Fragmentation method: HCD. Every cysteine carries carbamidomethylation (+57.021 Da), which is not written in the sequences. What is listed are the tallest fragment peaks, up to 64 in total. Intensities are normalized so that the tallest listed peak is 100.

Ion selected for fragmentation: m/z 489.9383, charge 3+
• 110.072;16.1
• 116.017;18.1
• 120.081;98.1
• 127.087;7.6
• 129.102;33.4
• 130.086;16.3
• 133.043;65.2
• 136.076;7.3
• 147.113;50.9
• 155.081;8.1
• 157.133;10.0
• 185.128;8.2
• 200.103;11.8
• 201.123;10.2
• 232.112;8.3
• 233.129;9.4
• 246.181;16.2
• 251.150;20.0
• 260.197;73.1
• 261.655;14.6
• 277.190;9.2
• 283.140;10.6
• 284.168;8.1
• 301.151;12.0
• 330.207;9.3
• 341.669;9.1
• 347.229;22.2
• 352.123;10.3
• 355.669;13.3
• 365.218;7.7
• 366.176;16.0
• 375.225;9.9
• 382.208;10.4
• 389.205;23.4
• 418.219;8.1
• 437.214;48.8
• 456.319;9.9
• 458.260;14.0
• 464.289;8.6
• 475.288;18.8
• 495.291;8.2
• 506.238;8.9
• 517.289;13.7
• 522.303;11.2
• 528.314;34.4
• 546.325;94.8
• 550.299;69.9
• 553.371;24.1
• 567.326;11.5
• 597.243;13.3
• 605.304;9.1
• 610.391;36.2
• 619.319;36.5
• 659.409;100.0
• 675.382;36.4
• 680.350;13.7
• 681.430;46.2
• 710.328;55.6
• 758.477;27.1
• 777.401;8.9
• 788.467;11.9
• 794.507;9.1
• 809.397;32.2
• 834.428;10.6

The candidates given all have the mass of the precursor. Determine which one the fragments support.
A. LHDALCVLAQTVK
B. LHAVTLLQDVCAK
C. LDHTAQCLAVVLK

Option A, LHDALCVLAQTVK. Matches among the b and y ions: 15 for A, 4 for B and 3 for C.

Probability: 99%
Assigned peaks:
- imm. H, 110.07
- y1-H2O, 129.10
- y1-NH3, 130.09
- imm. C(cam), 133.04
- y1, 147.11
- int AL-CO, 157.13
- int AL, 185.13
- int AQ, 200.10
- int TV, 201.12
- y2, 246.18
- b2, 251.15
- int AQT-H2O, 283.14
- int AQT, 301.15
- y6^2+, 330.21
- y3, 347.23
- b6^2+, 355.67
- b3, 366.18
- b4, 437.21
- y4-NH3, 458.26
- y4, 475.29
- a5, 522.30
- y5-H2O, 528.31
- y5, 546.33
- b5, 550.30
- y6, 659.41
- b6, 710.33
- y7, 758.48
- b7, 809.40